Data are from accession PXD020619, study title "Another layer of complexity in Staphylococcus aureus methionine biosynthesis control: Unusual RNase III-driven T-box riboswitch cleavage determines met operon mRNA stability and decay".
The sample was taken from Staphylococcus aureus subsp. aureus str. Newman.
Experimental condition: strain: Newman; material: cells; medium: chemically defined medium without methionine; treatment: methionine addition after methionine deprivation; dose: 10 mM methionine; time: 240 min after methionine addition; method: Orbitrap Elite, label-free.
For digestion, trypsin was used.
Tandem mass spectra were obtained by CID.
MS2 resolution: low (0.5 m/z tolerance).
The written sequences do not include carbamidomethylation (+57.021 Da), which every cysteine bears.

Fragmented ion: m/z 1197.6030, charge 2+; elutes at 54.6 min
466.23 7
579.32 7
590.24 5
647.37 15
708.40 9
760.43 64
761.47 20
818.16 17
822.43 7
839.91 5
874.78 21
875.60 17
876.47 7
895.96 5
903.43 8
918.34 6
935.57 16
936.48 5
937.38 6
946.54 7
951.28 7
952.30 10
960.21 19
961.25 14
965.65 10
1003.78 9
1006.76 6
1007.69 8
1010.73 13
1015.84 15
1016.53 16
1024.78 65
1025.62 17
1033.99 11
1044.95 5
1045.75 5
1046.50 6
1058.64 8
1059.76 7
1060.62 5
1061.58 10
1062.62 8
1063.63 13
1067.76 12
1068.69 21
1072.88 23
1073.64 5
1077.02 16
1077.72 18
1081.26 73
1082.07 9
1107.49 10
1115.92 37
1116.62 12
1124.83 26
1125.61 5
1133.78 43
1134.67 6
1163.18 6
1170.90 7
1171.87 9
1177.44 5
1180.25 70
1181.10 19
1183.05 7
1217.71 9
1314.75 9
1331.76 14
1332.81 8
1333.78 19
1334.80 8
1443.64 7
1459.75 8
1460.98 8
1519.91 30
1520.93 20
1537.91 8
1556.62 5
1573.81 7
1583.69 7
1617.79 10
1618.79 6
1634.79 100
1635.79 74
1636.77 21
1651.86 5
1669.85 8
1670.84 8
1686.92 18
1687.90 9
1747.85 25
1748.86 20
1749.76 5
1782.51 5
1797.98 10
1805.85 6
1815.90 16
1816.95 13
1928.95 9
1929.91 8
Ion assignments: {"b4": 466.23, "b5": 579.32, "y5": 590.24, "y6": 647.37, "b6": 708.40, "y7": 760.43, "y7 M+1": 761.47, "b14++": 818.16, "b7": 822.43, "b8-NH3": 918.34, "b8": 935.57, "b8 M+1": 936.48, "b17++": 960.21, "b18++ or y18-H2O++": 1024.78, "b9-H2O": 1045.75, "b9-NH3": 1046.50, "y10": 1061.58, "y10 M+1": 1062.62, "b9": 1063.63, "y19++": 1077.02, "b19++": 1081.26, "b20++": 1124.83, "y11": 1217.71, "y12-NH3": 1314.75, "y12": 1331.76, "y12 M+1": 1332.81, "b11": 1333.78, "b11 M+1": 1334.80, "y13": 1459.75, "b13": 1519.91, "b13 M+1": 1520.93, "b14-NH3": 1617.79, "b14-NH3 M+1": 1618.79, "b14": 1634.79, "b14 M+1": 1635.79, "y15-NH3": 1669.85, "y15-NH3 M+1": 1670.84, "y15": 1686.92, "y15 M+1": 1687.90, "b15": 1747.85, "b15 M+1": 1748.86, "y16-H2O": 1797.98, "y16": 1815.90, "y16 M+1": 1816.95, "y17": 1928.95, "y17 M+1": 1929.91}
Proposed sequence: LQSHIENLQNRGEDIGNEISK [very high]
PTMs: none | Formula: C99H164N32O37 | Intensity explained: 58% | Bond coverage: 16 of 20 | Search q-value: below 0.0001 | From protein: Uncharacterized protein (NWMN_1730, A0A0H3K972) | Residues: 101-121 | Species: Staphylococcus aureus | Precursor neutral mass: 2393.191 Da